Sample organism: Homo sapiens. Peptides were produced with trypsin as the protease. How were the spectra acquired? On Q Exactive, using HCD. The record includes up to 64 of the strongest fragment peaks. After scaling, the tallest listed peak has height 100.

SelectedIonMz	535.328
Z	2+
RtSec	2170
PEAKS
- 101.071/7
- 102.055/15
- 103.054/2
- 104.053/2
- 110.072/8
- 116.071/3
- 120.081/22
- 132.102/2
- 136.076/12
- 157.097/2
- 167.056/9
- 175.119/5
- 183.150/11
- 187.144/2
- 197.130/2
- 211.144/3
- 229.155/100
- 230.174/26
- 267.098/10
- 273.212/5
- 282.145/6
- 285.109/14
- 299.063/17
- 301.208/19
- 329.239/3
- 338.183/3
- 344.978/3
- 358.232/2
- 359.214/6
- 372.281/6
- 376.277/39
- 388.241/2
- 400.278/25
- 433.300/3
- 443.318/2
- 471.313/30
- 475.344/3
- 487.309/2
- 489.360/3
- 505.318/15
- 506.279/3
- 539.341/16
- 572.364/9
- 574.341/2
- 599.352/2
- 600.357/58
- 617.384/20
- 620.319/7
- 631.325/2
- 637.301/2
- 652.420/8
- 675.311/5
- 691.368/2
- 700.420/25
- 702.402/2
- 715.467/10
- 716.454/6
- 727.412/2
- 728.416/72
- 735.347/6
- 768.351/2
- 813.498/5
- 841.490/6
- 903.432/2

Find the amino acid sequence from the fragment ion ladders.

Precursor m/z 535.328, charge 2+, neutral mass 1068.641 Da.

b ladder from the N-terminus, baseline proton = 1.007:
b1 301.208: +300.201 = A with the terminal +229.16
b2 400.278: +99.070 = V
b3 471.313: +71.035 = A
b4 600.357: +129.044 = E
b5 728.416: +128.059 = Q
b6 841.490: +113.074 = L/I
Taking water and the last b ion from MH+ leaves 210.15 = perhaps L/I + P (order unknown)

Combined: [TMT6plex]-AVAEQL<210.15>. These steps give only the mass of each gap. Read L as L or I.

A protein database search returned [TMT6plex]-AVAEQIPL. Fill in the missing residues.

PL accounts for the 210.15 gap (calc. 210.137).
The peptide's calculated mass is 1068.638 Da.

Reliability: 99%
Assigned peaks: 229.155 y2 | 728.416 b5 | 600.357 b4 | 471.313 b3 | 700.420 a5 | 400.278 b2 | 301.208 b1 | 102.055 imm. E | 572.364 a4 | 101.071 imm. Q | 372.281 a2 | 841.490 b6 | 273.212 a1 | 211.144 y2-H2O | 132.102 y1 | 443.318 a3